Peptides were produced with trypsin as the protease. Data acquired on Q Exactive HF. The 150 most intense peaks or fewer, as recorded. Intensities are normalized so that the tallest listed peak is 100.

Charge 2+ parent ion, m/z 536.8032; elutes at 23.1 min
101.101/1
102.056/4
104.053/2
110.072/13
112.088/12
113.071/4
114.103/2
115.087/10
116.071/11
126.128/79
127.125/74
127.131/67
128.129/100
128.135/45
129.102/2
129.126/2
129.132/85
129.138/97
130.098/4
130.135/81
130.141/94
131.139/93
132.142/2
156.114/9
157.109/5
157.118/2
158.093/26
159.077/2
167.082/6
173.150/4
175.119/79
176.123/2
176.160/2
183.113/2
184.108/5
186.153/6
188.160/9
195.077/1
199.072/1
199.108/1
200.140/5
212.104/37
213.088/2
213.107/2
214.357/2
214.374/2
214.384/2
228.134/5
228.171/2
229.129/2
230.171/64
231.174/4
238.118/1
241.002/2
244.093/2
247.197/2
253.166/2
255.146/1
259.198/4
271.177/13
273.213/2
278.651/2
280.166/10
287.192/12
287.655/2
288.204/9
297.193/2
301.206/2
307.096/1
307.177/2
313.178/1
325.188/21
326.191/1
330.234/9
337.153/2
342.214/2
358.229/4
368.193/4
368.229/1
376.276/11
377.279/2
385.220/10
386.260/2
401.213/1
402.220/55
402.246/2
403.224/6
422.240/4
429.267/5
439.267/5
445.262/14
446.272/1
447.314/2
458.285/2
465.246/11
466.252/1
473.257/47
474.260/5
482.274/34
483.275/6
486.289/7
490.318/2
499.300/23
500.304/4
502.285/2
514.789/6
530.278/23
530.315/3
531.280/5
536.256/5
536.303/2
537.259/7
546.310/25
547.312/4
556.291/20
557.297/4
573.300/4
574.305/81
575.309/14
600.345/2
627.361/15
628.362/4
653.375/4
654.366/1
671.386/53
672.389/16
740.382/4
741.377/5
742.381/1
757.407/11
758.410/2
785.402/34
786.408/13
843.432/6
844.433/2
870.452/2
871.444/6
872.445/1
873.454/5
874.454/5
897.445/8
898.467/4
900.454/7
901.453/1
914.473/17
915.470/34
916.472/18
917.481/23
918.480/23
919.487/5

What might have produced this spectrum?
(tmt)-GDATPNLR (almost certain, 99%)

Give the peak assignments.
175.119 is y1, 288.204 is y2, 402.246 is y3, 499.300 is y4, 600.345 is y5, 671.386 is y6, 287.192 is b1, 402.220 is b2, 473.257 is b3, 574.305 is b4, 785.402 is b6, 157.109 is y1-18, 158.093 is y1-17, 271.177 is y2-17, 385.220 is y3-17, 482.274 is y4-17, 653.375 is y6-18, 556.291 is b4-18, 259.198 is a1, 445.262 is a3, 546.310 is a4, 757.407 is a6, 184.108 is int(PN-28), 199.108 is int(TP), 200.140 is int(NL-28), 212.104 is int(PN), 228.134 is int(NL), 325.188 is int(PNL), 112.088 is immonium R-17, 230.171 is intact tag, 126.128 is reporter, 127.125 is reporter, 127.131 is reporter, 128.129 is reporter, 128.135 is reporter, 129.126 is reporter, 129.132 is reporter, 129.138 is reporter, 130.135 is reporter, 130.141 is reporter, 131.139 is reporter, 132.142 is reporter+i, 176.123 is y1+i, 213.107 is int(PN)+i, 231.174 is intact tag+i, 326.191 is int(PNL)+i, 403.224 is b2+i, 474.260 is b3+i, 483.275 is y4-17+i, 500.304 is y4+i, 547.312 is a4+i, 557.297 is b4-18+i, 575.309 is b4+i, 672.389 is y6+i, 758.410 is a6+i, 786.408 is b6+i

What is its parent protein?
Ankyrin-3 (Ank3, G5E8K5), residues 1237 to 1244.